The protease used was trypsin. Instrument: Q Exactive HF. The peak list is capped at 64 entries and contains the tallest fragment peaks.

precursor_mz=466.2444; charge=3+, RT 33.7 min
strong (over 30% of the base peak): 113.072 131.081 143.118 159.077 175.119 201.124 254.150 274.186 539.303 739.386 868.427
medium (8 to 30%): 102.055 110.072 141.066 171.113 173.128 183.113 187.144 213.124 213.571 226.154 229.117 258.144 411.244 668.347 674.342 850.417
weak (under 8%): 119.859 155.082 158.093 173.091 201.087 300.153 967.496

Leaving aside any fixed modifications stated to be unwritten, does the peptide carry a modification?
None to report.

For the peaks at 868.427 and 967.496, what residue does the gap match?
Observed difference: 99.069. Matching residue: valine (V). Residue mass: 99.068.

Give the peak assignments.
* 102.055 = E immonium
* 110.072 = H immonium
* 131.081 = a2
* 141.066 = b2-H2O
* 143.118 = int(AV-CO)
* 158.093 = y1-NH3
* 159.077 = b2
* 171.113 = int(AV)
* 173.091 = int(EA-CO)
* 173.128 = int(LS-CO)
* 175.119 = y1
* 183.113 = int(LS-H2O)
* 201.087 = int(EA)
* 201.124 = int(LS)
* 229.117 = int(VE)
* 254.150 = b3-H2O
* 258.144 = int(SAV)
* 274.186 = y2
* 300.153 = int(AVE)
* 411.244 = y3
* 539.303 = y4
* 668.347 = y5
* 739.386 = y6
* 850.417 = y7-H2O
* 868.427 = y7
* 967.496 = y8

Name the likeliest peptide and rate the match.
1. GTLSAVEAEQHVR, 99%

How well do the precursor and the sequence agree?
Calculated m/z 466.2442 implies an error of +0.5 ppm.

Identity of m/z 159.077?
m/z 159.077: b2, the first 2 residues (GT), charge 1+.

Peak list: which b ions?
b2.